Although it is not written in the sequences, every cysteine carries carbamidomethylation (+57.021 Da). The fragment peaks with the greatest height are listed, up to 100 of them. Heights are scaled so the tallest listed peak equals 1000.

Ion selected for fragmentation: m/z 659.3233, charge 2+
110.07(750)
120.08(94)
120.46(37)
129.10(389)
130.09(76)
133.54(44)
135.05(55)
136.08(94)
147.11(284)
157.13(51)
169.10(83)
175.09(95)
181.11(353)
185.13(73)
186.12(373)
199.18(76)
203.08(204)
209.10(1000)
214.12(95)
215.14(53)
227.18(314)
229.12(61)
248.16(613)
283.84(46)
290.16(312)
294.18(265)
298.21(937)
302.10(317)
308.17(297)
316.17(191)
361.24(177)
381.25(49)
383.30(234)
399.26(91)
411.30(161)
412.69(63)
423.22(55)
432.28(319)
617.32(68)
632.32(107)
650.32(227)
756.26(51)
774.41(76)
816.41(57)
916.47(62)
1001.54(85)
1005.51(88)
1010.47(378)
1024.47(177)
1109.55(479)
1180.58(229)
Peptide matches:
  HAVSSANLDEFK [99%]
Mods: none | Calculated mass: 1316.6361 Da | Explained intensity: 50% | Backbone bonds with an ion: 6 of 11 | Protein match: Teichoic acid ABC transporter ATP-binding protein (BSQ49_08805, A0A3S6QT21) | Location: 106-117 | Observed mass: 1316.632 Da | Residues whose order the peaks leave open: S4-D9
Assigned peaks:
- b2, 209.10
- imm(H), 110.07
- y10, 1109.55
- y1-H2O, 129.10
- y9, 1010.47
- a2, 181.11
- b3-H2O, 290.16
- b3, 308.17
- y1, 147.11
- y2, 294.18
- y11, 1180.58
- prec-H2O²⁺, 650.32
- b10, 1024.47
- imm(F), 120.08
- y1-NH3, 130.09
- LD internal, 229.12
- y3, 423.22

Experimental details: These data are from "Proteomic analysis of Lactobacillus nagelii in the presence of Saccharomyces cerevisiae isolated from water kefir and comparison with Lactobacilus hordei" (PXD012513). Conditions of this sample: organism: Liquorilactobacillus hordei; strain: TMW 1.1822; material: whole culture cells; treatment: none (single culture); time: 10 hour; medium: water kefir medium. The protease used was trypsin. The peptide ions were fragmented by HCD; the mass spectrometer was Q Exactive HF.